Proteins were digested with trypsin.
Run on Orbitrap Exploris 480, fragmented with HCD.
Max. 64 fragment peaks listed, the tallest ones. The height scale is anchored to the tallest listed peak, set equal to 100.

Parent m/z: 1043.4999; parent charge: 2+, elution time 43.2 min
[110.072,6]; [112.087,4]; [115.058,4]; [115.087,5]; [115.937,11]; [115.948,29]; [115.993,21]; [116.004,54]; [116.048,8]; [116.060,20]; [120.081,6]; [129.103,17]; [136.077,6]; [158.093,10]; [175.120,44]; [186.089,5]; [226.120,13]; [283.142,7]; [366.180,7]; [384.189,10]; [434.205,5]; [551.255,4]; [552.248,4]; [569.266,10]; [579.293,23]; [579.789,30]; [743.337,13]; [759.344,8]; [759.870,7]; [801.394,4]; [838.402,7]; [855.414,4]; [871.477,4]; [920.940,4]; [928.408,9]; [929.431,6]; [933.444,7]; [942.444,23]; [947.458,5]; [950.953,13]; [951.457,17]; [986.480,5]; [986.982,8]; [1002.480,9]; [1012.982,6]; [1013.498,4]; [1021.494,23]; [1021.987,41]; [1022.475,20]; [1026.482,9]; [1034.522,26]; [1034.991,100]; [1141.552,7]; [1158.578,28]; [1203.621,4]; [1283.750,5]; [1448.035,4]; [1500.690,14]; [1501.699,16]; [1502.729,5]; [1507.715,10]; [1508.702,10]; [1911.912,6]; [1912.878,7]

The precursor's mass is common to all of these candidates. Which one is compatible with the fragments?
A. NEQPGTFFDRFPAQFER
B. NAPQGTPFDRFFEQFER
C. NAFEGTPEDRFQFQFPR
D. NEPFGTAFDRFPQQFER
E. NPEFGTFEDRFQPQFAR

Choose B, NAPQGTPFDRFFEQFER.

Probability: 0.99
What each peak is: R-NH3 immonium at 112.087, F immonium at 120.081, a2+ at 158.093, y1+ at 175.120, b2+ at 186.089, int(PQ) at 226.120, b3+ at 283.142, int(PQGT) at 384.189, y3-NH3+ at 434.205, b6-H2O+ at 551.255, b6-NH3+ at 552.248, b6+ at 569.266, y4+ at 579.293, y8++ at 579.789, y12-NH3++ at 801.394, y13++ at 838.402, y6+ at 855.414, b9+ at 928.408, y15-NH3++ at 942.444, y15++ at 950.953, y15++ iso1 at 951.457, y16++ at 986.480, y16++ iso1 at 986.982, y7+ at 1002.480, precursor-NH3++ at 1034.991, y8-NH3+ at 1141.552, y8+ at 1158.578, y11-NH3+ at 1500.690, y11-NH3+ iso1 at 1501.699, b13+ at 1507.715, b16+ at 1911.912